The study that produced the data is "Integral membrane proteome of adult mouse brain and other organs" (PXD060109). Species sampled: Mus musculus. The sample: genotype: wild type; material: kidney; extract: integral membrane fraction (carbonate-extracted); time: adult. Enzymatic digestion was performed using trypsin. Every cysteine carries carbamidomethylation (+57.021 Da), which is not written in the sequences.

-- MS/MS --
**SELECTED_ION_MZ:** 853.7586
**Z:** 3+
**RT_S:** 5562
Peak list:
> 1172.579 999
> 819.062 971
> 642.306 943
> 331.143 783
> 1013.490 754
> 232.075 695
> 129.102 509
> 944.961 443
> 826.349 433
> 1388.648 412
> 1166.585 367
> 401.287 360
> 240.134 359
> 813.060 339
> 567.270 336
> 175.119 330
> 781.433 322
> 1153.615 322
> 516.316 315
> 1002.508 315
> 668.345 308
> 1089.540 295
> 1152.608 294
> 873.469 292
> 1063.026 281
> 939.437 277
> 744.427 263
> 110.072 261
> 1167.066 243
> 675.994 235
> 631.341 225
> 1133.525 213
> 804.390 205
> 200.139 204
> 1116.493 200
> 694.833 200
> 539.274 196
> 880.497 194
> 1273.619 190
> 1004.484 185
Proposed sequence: QVSLSDRESMPYTNAVIHEVQR, fairly confident, 90%
Modified residues: none | Calculated mass: 2558.2547 Da | Share of listed intensity explained: 18% | Cleavages seen: 6 of 21 | From protein: Cytochrome P450 2J5 (Cyp2j5, O54749) | Position in protein: 349-370
Peak labels:
Imm-H	110.07
y1	175.12
a2	200.14
b10++	567.27
y5	668.35
y6	781.43
y7	880.50
b10-NH3	1116.49
b10	1133.53
y20++	1166.59